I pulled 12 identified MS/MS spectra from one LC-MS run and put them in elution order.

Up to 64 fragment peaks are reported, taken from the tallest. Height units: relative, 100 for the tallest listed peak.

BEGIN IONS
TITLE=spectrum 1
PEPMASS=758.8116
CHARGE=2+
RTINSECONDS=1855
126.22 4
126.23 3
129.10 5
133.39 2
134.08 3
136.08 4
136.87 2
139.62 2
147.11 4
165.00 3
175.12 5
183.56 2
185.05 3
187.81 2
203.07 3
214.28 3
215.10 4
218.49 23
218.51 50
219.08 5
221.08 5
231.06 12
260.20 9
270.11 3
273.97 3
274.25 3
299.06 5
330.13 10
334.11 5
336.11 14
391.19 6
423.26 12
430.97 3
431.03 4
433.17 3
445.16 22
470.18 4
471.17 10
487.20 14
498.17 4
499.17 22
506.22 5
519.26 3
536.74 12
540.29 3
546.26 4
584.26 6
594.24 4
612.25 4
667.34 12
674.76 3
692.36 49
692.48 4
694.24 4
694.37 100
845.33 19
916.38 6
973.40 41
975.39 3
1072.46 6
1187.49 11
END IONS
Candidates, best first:
  DDVDVGASHDDSER [0.99]
Assignments:
- 175.12: y1
- 203.07: a2
- 231.06: b2
- 330.13: b3
- 391.19: y3
- 445.16: b4
- 487.20: y9++
- 506.22: y4
- 536.74: y10++
- 594.24: y11++
- 845.33: y7
- 916.38: y8
- 973.40: y9
- 1072.46: y10
- 1187.49: y11

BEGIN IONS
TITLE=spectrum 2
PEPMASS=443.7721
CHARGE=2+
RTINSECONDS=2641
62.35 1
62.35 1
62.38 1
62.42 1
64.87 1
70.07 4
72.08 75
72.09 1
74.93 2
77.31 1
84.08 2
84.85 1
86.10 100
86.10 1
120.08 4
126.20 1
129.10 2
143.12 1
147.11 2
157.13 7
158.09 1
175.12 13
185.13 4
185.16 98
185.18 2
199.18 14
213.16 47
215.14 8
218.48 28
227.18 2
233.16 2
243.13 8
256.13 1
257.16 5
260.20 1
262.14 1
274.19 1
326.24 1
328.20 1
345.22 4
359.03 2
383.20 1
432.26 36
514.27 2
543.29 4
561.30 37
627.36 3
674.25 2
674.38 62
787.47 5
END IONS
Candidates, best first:
  VLLESAVR [0.99]
Assignments:
- 72.08: V immonium
- 86.10: L/I immonium
- 158.09: y1-NH3
- 175.12: y1
- 185.16: a2
- 199.18: int. LL-CO
- 213.16: b2
- 215.14: int. LE-CO
- 227.18: int. LL
- 243.13: int. LE
- 257.16: y2-NH3
- 274.19: y2
- 326.24: b3
- 328.20: y3-NH3
- 345.22: y3
- 432.26: y4
- 543.29: y5-H2O
- 561.30: y5
- 674.38: y6
- 787.47: y7

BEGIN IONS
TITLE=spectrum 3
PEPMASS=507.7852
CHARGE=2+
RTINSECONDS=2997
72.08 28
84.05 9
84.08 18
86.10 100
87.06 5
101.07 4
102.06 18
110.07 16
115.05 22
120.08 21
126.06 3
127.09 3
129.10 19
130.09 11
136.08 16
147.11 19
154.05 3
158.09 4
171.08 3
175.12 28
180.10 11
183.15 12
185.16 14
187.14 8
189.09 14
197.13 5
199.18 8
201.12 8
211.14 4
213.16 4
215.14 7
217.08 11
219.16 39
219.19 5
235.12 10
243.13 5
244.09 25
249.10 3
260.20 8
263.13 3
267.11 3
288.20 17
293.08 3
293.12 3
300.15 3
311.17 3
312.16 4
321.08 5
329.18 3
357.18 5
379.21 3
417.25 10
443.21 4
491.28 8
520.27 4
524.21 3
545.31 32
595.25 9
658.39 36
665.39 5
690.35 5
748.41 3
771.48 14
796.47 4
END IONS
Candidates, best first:
  GGELLQEIR [0.99]
Assignments:
- 84.05: E-H2O immonium
- 86.10: L/I immonium
- 87.06: a2
- 101.07: Q immonium
- 102.06: E immonium
- 115.05: b2
- 158.09: y1-NH3
- 175.12: y1
- 215.14: int. EL-CO
- 243.13: int. EL
- 244.09: b3
- 288.20: y2
- 300.15: int. GEL
- 329.18: a4
- 357.18: b4
- 417.25: y3
- 545.31: y4
- 658.39: y5
- 771.48: y6

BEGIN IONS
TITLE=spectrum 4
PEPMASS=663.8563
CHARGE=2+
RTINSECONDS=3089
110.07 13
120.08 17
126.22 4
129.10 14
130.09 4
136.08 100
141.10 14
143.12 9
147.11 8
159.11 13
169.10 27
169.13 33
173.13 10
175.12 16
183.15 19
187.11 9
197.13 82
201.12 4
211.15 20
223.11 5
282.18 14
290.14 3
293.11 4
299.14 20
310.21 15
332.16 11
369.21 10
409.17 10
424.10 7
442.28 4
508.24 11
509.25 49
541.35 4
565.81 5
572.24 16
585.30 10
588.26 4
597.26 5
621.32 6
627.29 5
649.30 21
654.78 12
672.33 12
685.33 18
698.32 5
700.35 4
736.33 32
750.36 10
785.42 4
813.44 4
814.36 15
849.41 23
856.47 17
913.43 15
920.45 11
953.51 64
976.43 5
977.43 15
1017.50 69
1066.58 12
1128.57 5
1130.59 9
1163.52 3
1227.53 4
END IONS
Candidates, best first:
  VPLPALSPTM[Oxidation]ER [0.99]
Assignments:
- 169.13: a2
- 175.12: y1
- 197.13: b2
- 282.18: int. LPA
- 310.21: b3
- 369.21: int. PALS
- 509.25: y9++
- 565.81: y10++
- 585.30: y5-CH4SO
- 649.30: y5
- 672.33: y6-CH4SO
- 736.33: y6
- 849.41: y7
- 920.45: y8
- 953.51: y9-CH4SO
- 1017.50: y9
- 1066.58: y10-CH4SO
- 1130.59: y10

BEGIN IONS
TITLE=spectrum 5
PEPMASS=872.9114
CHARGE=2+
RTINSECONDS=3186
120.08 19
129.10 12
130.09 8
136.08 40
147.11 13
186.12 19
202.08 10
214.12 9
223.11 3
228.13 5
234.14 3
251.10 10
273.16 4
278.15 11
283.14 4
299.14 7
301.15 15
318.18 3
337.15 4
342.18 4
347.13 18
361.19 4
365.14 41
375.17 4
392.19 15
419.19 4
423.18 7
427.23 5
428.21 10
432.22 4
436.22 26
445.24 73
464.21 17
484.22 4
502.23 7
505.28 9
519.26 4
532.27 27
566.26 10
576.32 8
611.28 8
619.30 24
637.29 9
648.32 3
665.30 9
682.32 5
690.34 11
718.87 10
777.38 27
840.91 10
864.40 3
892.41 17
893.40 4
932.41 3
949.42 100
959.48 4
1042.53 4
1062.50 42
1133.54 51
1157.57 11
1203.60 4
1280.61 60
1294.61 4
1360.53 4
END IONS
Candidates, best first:
  YSNVFAIGDSASSPNSK picked at isotope +1 [0.90]
Assignments:
- 120.08: F immonium
- 129.10: y1-H2O
- 130.09: y1-NH3
- 136.08: Y immonium
- 147.11: y1
- 186.12: int. NV-CO
- 202.08: int. SN
- 214.12: int. NV
- 223.11: a2
- 234.14: y2
- 251.10: b2
- 283.14: int. SNV-H2O
- 299.14: int. SPN
- 301.15: int. SNV
- 318.18: int. VFA
- 337.15: a3
- 347.13: b3-H2O
- 361.19: int. NVF
- 365.14: b3
- 427.23: y4-H2O
- 428.21: y4-NH3
- 432.22: int. NVFA
- 436.22: a4
- 445.24: y4
- 464.21: b4
- 532.27: y5
- 611.28: b5
- 619.30: y6
- 665.30: b6-NH3
- 682.32: b6
- 690.34: y7
- 777.38: y8
- 892.41: y9
- 949.42: y10
- 1062.50: y11
- 1133.54: y12
- 1280.61: y13
Probably mixed in: TTTM[Oxidation]HDFGYVALNMK/2 at m/z 872.91, with y2 278.15, y3 392.19, y4 505.28, y5 576.32, y10 1157.57, y11 1294.61

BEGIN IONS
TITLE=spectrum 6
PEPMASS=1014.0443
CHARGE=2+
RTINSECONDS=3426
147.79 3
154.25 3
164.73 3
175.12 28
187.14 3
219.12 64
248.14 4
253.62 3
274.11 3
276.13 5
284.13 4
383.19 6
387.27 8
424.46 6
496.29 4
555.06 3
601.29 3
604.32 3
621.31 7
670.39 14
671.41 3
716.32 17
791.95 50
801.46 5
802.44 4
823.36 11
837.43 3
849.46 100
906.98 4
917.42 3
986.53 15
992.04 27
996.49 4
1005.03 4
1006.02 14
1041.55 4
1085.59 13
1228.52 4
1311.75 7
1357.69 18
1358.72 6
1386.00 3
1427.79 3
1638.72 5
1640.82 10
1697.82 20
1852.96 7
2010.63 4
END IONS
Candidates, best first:
  TLDDRDLIVSTQPGEVIR [0.99]
Assignments:
- 175.12: y1
- 187.14: a2
- 383.19: int. PGEV
- 601.29: b5
- 670.39: y6
- 716.32: b6
- 791.95: y14++
- 849.46: y15++
- 906.98: y16++
- 986.53: y9
- 1005.03: precursor-H2O++
- 1085.59: y10
- 1311.75: y12
- 1357.69: b12
- 1640.82: b15
- 1852.96: b17

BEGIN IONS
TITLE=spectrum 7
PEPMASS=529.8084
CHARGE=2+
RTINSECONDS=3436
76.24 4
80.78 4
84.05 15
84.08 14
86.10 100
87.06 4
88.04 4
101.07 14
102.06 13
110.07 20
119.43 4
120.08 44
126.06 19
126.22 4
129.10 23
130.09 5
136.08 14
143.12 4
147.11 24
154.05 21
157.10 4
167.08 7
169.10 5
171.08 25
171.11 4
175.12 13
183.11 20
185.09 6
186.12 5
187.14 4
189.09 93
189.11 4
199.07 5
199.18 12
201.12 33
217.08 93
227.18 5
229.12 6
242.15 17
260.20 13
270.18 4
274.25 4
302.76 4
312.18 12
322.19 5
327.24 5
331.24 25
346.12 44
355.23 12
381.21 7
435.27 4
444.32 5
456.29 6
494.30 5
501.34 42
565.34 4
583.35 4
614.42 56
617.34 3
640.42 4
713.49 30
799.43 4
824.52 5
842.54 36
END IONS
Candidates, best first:
  SEEVLGLALK [0.99]
Assignments:
- 84.05: E-H2O immonium
- 84.08: K-NH3 immonium
- 86.10: L/I immonium
- 102.06: E immonium
- 129.10: y1-H2O
- 130.09: y1-NH3
- 143.12: int. LG-CO
- 147.11: y1
- 171.11: int. LG
- 189.09: a2
- 199.07: b2-H2O
- 201.12: int. EV-CO
- 217.08: b2
- 229.12: int. EV
- 242.15: int. GLA
- 260.20: y2
- 270.18: int. VLG
- 331.24: y3
- 346.12: b3
- 355.23: int. LGLA
- 444.32: y4
- 501.34: y5
- 614.42: y6
- 713.49: y7
- 799.43: b8
- 824.52: y8-H2O
- 842.54: y8

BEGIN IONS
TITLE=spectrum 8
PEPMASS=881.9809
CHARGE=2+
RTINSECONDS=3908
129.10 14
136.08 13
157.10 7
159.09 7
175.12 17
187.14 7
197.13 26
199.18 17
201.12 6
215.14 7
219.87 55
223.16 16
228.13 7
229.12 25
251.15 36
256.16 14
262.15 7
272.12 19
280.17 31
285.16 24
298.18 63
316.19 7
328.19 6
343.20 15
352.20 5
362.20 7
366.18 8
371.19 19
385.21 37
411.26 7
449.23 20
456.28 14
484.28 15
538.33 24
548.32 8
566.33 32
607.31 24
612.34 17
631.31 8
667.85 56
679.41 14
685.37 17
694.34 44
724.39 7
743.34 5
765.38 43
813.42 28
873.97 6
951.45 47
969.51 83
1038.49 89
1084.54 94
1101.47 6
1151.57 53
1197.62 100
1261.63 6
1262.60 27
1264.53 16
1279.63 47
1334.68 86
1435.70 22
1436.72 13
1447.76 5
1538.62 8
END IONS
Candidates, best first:
  ITTIHLDGVQYFISR [0.99]
Assignments:
- 129.10: int. GV-CO
- 136.08: Y immonium
- 157.10: int. GV
- 175.12: y1
- 187.14: a2
- 197.13: b2-H2O
- 201.12: int. IS
- 215.14: b2
- 223.16: int. IH-CO
- 228.13: int. VQ
- 251.15: int. IH
- 262.15: y2
- 272.12: int. DGV
- 285.16: int. GVQ
- 298.18: b3-H2O
- 316.19: b3
- 352.20: int. TIH
- 366.18: int. HLD
- 411.26: b4-H2O
- 538.33: a5
- 548.32: b5-H2O
- 566.33: b5
- 667.85: y11++
- 679.41: b6
- 685.37: y5
- 724.39: y12++
- 813.42: y6
- 969.51: y8
- 1084.54: y9
- 1197.62: y10
- 1334.68: y11
- 1447.76: y12
Probably mixed in: LDVGVQLSWASGTSNTK/2 at m/z 881.95, with b2 229.12, b3 328.19, y3 362.20, b4 385.21, y4 449.23, b5 484.28, y6 607.31, b6 612.34, y7 694.34, y8 765.38, y9 951.45, y10 1038.49, y11 1151.57, y12 1279.63

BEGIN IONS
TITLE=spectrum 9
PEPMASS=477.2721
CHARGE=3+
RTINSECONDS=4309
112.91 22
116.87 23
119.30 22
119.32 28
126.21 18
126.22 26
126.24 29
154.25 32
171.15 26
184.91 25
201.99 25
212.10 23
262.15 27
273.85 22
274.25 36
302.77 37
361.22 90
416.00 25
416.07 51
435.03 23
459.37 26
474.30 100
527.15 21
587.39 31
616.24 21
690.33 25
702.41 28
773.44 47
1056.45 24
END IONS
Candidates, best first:
  ASAVNTLADLLVSR [0.90]
Assignments:
- 212.10: b3-H2O
- 262.15: y2
- 361.22: y3
- 474.30: y4
- 587.39: y5
- 702.41: y6

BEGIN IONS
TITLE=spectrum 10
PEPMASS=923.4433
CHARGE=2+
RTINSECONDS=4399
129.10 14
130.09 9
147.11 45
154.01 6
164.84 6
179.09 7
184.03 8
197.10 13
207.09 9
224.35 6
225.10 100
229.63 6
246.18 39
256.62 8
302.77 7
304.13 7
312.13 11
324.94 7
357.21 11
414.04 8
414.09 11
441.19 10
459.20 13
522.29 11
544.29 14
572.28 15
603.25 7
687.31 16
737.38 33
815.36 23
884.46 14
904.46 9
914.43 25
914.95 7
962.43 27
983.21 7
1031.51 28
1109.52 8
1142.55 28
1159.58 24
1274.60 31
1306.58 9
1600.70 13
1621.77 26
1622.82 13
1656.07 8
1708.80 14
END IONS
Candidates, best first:
  HSSFIDQFFGGTFEVK [0.99]
Assignments:
- 129.10: y1-H2O
- 130.09: y1-NH3
- 147.11: y1
- 197.10: a2
- 207.09: b2-H2O
- 225.10: b2
- 246.18: y2
- 312.13: b3
- 357.21: y3-H2O
- 441.19: b4-H2O
- 459.20: b4
- 522.29: y4
- 544.29: a5
- 572.28: b5
- 687.31: b6
- 737.38: y7
- 815.36: b7
- 884.46: y8
- 914.43: precursor-H2O++
- 962.43: b8
- 1031.51: y9
- 1109.52: b9
- 1142.55: y10-NH3
- 1159.58: y10
- 1274.60: y11
- 1306.58: b12-H2O
- 1600.70: b14
- 1621.77: y14
- 1708.80: y15

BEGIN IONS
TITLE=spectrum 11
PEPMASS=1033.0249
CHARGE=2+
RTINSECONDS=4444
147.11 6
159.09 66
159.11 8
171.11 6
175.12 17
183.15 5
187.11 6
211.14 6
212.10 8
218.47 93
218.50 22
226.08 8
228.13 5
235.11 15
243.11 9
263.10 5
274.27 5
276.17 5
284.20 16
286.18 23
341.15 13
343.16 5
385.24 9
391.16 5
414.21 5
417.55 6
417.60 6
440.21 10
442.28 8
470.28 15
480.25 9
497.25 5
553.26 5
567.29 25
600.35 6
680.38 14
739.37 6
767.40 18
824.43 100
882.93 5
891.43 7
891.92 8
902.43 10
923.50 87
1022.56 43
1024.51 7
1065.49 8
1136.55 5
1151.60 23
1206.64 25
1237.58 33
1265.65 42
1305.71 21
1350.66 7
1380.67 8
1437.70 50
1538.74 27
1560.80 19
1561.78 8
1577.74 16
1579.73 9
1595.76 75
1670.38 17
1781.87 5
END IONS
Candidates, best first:
  LGLWGTGDNEVVGSLSGFTR [0.99]
Assignments:
- 159.09: W immonium
- 171.11: b2
- 175.12: y1
- 276.17: y2
- 284.20: b3
- 414.21: int. GLWG
- 442.28: a4
- 470.28: b4
- 480.25: y4
- 567.29: y5
- 680.38: y6
- 767.40: y7
- 824.43: y8
- 882.93: y17-NH3++
- 891.43: y17++
- 923.50: y9
- 1022.56: y10
- 1024.51: precursor-NH3++
- 1151.60: y11
- 1265.65: y12
- 1380.67: y13
- 1437.70: y14
- 1538.74: y15
- 1577.74: y16-H2O
- 1595.76: y16
- 1781.87: y17
Probably mixed in: DFQNPLITAYYSVDYQK/2 at m/z 1032.99, with y1 147.11, b2 263.10, y6 739.37, y7 902.43, y8 1065.49, y10 1237.58, y11 1350.66, y13 1560.80

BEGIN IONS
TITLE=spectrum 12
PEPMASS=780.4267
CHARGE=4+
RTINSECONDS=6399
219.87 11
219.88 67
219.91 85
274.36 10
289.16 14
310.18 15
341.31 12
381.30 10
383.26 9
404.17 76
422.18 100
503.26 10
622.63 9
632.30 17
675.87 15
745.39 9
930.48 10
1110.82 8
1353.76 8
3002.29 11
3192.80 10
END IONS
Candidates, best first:
  IVAVIGAVVDVQFDDNLPPILNALEVDNR [0.90]
Assignments:
- 289.16: y2
- 383.26: b4
- 503.26: y4
- 632.30: y5
- 675.87: y12++
- 745.39: y6
- 930.48: y8

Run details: Sample: Drosophila melanogaster. Sample details: material: flight muscle. The sample was digested using trypsin. MS instrument: Q Exactive HF | fragmentation: HCD.